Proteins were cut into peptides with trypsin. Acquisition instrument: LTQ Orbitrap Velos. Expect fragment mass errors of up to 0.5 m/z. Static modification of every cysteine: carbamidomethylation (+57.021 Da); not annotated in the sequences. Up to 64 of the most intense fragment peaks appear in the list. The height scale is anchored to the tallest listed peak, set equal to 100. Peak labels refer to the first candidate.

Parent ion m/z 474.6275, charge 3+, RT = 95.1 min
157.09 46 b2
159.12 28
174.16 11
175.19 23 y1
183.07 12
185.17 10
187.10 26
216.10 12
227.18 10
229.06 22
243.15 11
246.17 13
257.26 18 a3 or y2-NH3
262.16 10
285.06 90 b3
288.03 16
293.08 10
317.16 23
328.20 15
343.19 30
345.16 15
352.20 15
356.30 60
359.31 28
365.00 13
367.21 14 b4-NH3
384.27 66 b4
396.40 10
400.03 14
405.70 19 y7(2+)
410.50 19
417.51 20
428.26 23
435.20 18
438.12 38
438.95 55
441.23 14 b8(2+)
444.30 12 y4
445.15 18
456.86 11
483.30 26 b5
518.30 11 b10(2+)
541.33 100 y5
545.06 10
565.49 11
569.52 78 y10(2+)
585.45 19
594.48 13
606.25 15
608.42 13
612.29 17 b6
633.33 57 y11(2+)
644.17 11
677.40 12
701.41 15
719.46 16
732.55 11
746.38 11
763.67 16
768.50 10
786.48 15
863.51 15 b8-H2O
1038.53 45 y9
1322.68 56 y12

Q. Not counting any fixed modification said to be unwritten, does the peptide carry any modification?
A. No modifications to list.

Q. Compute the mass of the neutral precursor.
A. 1420.861 Da [(m/z − 1.00728) × 3].

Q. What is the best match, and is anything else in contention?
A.
- VGQVVEIRPGLVR (confidence 0.99)

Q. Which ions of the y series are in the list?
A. y1, y4, y5, y7, y9, y10, y11 and y12.

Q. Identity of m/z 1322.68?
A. Ion: y12. m/z: 1322.68. Corresponds to the last 12 residues (GQVVEIRPGLVR), charge 1+.